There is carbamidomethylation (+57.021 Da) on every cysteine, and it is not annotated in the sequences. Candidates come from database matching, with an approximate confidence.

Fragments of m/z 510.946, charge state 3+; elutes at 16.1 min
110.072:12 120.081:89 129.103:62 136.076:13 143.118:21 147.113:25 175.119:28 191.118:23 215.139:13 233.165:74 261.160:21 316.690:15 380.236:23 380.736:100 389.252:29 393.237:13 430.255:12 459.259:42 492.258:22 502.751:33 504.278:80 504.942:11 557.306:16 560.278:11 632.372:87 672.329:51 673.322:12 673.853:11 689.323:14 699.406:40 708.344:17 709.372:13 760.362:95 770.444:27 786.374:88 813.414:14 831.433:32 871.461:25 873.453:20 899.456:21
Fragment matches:
175.119  y1 +R
389.252  y3 +TL
504.278  y4 +D
632.372  y5 +K
316.690  y5^2
430.255  y7^2 +NI
557.306  b5
672.329  b6 +D
786.374  b7 +N
899.456  b8 +I
871.461  a8
504.942  parent-H2O^3
Candidates, best first:
#1 GRLTEDNIKDTLR (99%)
Mods: none | Cleavages seen: 7 of 12 | Taxon: Vibrio cholerae | Precursor neutral mass: 1529.816 Da

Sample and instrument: The specimen is from Vibrio cholerae O1 biovar El Tor str. N16961. Membrane fractions of Vibrio cholerae wild type, a glpG deletion mutant and an rssP insertion mutant were compared by label-free proteomics. The aim was to find proteins that need the rhomboid proteases GlpG or RssP for membrane localization. The sample: strain: N16961; material: membrane fraction; fraction: gel band 10. Digested with trypsin. These spectra were measured on Orbitrap Fusion Lumos.